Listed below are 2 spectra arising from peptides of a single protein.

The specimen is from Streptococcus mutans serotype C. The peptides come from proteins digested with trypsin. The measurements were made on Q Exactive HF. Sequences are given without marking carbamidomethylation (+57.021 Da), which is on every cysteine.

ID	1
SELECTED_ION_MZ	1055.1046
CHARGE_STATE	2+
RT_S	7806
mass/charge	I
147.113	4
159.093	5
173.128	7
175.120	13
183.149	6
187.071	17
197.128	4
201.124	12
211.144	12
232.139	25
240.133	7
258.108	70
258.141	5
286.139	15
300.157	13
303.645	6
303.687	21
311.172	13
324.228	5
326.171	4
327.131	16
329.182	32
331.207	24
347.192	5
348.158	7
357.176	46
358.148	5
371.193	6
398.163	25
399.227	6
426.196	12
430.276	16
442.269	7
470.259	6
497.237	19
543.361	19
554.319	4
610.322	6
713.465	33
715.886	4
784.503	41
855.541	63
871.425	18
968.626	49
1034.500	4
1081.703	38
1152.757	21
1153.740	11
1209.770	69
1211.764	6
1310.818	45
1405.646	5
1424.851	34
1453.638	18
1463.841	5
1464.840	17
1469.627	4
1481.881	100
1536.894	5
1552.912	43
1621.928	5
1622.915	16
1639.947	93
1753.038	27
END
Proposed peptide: ADAVLSAGNTGALLAAGLLVVGR
Certainty: high
Alternatives: none
Ions assigned:
| m/z | ion |
|---|---|
| 1481.881 | y16 |
| 1639.947 | y18 |
| 258.108 | b3 |
| 1209.770 | y13 |
| 855.541 | y9 |
| 968.626 | y10 |
| 357.176 | b4 |
| 1310.818 | y14 |
| 1552.912 | y17 |
| 784.503 | y8 |
| 1081.703 | y11 |
| 1424.851 | y15 |
| 713.465 | y7 |
| 329.182 | a4 |
| 1753.038 | y19 |
| 232.139 | y2 |
| 331.207 | y3 |
| 1152.757 | y12 |
| 543.361 | y5 |
| 187.071 | b2 |
| 1464.840 | y16-NH3 |
| 430.276 | y4 |
| 1622.915 | y18-NH3 |
| 286.139 | int(DAV) |
| 175.120 | y1 |
| 201.124 | int(LS) |
| 173.128 | int(LS-CO) |
| 442.269 | a5 |
| 470.259 | b5 |
| 399.227 | int(DAVL) |
| 610.322 | b7-H2O |
| 1621.928 | y18-H2O |

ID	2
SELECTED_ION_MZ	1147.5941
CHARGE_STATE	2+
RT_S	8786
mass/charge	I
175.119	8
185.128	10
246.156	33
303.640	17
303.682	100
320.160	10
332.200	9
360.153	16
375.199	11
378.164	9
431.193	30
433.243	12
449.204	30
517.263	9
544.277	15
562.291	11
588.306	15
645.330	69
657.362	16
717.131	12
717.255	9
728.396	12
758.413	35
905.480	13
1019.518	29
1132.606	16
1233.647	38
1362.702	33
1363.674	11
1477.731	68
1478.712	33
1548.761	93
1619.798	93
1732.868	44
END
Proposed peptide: ETFALLAADETLNFIGNVEAR
Certainty: fairly high
Alternatives: none
Ions assigned:
| m/z | ion |
|---|---|
| 1619.798 | y15 |
| 1548.761 | y14 |
| 645.330 | y6 |
| 1477.731 | y13 |
| 1732.868 | y16 |
| 1233.647 | y11 |
| 758.413 | y7 |
| 1362.702 | y12 |
| 246.156 | y2 |
| 449.204 | b4 |
| 431.193 | b4-H2O |
| 1019.518 | y9 |
| 1132.606 | y10 |
| 360.153 | b3-H2O |
| 657.362 | b6-H2O |
| 544.277 | b5-H2O |
| 588.306 | y5 |
| 905.480 | y8 |
| 433.243 | int(TFAL) |
| 728.396 | b7-H2O |
| 375.199 | y3 |
| 562.291 | b5 |
| 320.160 | int(TFA) |
| 185.128 | int(AL) |
| 378.164 | b3 |
| 175.119 | y1 |

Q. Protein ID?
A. Phosphate acyltransferase (plsX, Q8DWL9).

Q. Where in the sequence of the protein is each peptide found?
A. ADAVLSAGNTGALLAAGLLVVGR (92-114), ETFALLAADETLNFIGNVEAR (191-211).

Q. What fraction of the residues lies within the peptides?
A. Out of 332 residues, 44; that is 13%.